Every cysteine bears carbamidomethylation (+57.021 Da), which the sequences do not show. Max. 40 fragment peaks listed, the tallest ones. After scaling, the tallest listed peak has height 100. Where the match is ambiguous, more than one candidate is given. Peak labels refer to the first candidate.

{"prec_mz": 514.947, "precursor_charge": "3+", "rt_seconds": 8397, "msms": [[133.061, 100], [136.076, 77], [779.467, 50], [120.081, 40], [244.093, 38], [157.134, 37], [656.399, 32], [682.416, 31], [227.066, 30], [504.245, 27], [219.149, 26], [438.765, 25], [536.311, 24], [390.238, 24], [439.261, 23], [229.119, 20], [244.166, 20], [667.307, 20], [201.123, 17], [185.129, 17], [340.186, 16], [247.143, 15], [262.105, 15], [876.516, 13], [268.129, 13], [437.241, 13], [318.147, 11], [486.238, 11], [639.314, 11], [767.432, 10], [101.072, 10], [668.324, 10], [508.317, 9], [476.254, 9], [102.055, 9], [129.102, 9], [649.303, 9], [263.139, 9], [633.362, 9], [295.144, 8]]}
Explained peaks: E immonium (102.055) | F immonium (120.081) | y1-H2O (129.102) | Y immonium (136.076) | internal EV-CO (201.123) | internal EV (229.119) | y2 (244.166) | b3-H2O (268.129) | internal PLE (340.186) | y7++ (390.238) | internal PPLE (437.241) | y8++ (438.765) | a5 (476.254) | b5-H2O (486.238) | b5 (504.245) | internal PPLEV (536.311) | internal PPPLEV (633.362) | a6 (639.314) | b6-H2O (649.303) | b6 (667.307) | y6 (682.416) | y7 (779.467) | y8 (876.516)
Candidates:
#1 PSTFAYPPPLEVPK, probability 0.90
Molecular formula: C75H111N15O20
Theoretical neutral mass: 1541.8130 Da
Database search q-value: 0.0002
Observed mass: 1541.819 Da

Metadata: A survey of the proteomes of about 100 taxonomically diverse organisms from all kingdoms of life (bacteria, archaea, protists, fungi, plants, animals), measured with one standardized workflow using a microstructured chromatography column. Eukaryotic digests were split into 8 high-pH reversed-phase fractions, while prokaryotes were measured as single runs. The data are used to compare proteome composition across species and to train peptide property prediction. The sample: organism: Gallus gallus; fraction: high-pH fraction 7. Proteolysis: trypsin. Instrument: Q Exactive, HCD.